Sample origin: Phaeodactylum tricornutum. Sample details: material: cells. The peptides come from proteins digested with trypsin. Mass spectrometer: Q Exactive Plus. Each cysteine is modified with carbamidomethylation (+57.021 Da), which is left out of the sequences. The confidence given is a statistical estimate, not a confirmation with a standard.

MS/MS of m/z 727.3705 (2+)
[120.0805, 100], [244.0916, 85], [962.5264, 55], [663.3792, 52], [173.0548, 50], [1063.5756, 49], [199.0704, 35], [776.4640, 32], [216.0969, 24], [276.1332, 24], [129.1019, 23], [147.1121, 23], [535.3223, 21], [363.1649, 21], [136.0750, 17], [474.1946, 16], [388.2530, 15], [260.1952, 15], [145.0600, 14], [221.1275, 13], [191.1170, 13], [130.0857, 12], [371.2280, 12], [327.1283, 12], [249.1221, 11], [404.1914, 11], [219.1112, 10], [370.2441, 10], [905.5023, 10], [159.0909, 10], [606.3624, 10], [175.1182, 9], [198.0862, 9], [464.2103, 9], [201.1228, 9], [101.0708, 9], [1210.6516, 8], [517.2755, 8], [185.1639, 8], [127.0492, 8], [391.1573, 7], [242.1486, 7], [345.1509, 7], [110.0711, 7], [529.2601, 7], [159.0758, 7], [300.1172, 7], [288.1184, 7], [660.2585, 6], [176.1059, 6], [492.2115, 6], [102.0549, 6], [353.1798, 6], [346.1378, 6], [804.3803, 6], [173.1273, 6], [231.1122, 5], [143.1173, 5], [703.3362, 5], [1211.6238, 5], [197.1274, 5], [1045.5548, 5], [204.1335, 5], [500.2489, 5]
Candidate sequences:
1) N(+0.98)GAFTGEIGAFQIK, 98%
PTMs: deamidation on N1
Chemical formula: C66H100N16O21
Intensity explained: 79%
Cleavages seen: 12 of 13
Protein: Triosephosphate isomerase (PTTT1_LOCUS40567, A0A8J9T2Y1)
Protein positions: 85-98
Measured neutral mass: 1452.726 Da
Residues the ladder does not order: N1-G2
Marked peaks:
101.0708  imm(Q)
102.0549  imm(E)
120.0805  imm(F)
129.1019  y1-H2O
130.0857  y1-NH3
145.0600  a2
147.1121  y1
159.0758  int(TG)
173.0548  b2
191.1170  int(AF-CO)
216.0969  a3
219.1112  int(AF)
221.1275  int(FT-CO)
231.1122  int(FT-H2O)
242.1486  int(QI)
244.0916  b3
249.1221  int(FT)
260.1952  y2
276.1332  int(FQ)
288.1184  int(TGE)
363.1649  a4
370.2441  y3-H2O
371.2280  y3-NH3
388.2530  y3
391.1573  b4
404.1914  int(GAFQ)
464.2103  a5
474.1946  b5-H2O
492.2115  b5
535.3223  y4
606.3624  y5
660.2585  b7-H2O
663.3792  y6
776.4640  y7
905.5023  y8
962.5264  y9
1045.5548  y10-H2O
1063.5756  y10
1210.6516  y11